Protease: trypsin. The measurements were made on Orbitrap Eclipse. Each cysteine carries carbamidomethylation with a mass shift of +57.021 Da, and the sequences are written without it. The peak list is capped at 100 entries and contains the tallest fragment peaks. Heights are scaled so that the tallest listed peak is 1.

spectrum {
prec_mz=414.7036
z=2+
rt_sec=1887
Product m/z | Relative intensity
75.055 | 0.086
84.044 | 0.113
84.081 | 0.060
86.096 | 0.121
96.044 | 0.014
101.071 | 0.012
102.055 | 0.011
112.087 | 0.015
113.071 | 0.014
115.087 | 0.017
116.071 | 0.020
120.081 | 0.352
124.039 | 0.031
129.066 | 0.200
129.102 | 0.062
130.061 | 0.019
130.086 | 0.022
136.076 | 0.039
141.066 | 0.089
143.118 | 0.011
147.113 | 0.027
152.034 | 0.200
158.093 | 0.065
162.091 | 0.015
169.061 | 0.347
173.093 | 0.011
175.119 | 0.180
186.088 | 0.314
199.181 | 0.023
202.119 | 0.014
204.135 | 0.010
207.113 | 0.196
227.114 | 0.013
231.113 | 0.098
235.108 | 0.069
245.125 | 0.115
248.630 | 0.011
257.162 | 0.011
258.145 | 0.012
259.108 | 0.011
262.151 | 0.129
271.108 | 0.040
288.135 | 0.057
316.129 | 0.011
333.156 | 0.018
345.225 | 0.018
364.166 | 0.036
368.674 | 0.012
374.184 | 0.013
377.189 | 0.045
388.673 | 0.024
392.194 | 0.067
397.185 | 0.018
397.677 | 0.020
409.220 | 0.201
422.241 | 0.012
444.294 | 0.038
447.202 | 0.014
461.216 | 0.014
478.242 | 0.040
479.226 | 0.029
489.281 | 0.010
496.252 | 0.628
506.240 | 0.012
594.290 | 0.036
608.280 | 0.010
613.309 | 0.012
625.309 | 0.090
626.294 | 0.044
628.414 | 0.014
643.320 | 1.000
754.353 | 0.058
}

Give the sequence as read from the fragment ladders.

Taking the precursor at m/z 414.7036 with its charge of 2+, we get a neutral mass of 827.393 Da.

y fragments, read from the C-terminus, starting with one water and one proton (19.018):
y1 175.119: +156.101 = R
y2 262.151: +87.032 = S
y3 409.220: +147.069 = F
y4 496.252: +87.032 = S
y5 643.320: +147.068 = F
Subtract the last y ion from the whole peptide (MH+): 185.08 = a gap that could be A + N, or G + Q

The b series goes from the N-terminus, and its starting value is a proton (1.007):
b2 186.088: +185.081 = a gap that could be A + N, or G + Q
b3 333.156: +147.068 = F

What the steps support is [gap 185.081]FSFSR; they leave the rest open.

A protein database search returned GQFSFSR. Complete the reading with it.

185.081 = GQ (calculated 185.080)
The peptide's calculated mass is 827.393 Da.

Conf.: near certain
Peaks accounted for: 84.04 (immonium Q-NH3) | 101.07 (immonium Q) | 112.09 (immonium R-NH3) | 120.08 (immonium F) | 158.09 (a_2) | 169.06 (b_2-NH3) | 175.12 (y_1) | 186.09 (b_2) | 207.11 (int FS-CO) | 235.11 (int FS) | 245.13 (y_2-NH3) | 248.63 (y_4^2) | 262.15 (y_2) | 316.13 (b_3-NH3) | 333.16 (b_3) | 377.19 (y_6-H2O^2) | 392.19 (y_3-NH3) | 409.22 (y_3) | 478.24 (y_4-H2O) | 479.23 (y_4-NH3) | 496.25 (y_4) | 625.31 (y_5-H2O) | 626.29 (y_5-NH3) | 643.32 (y_5) | 754.35 (y_6-NH3)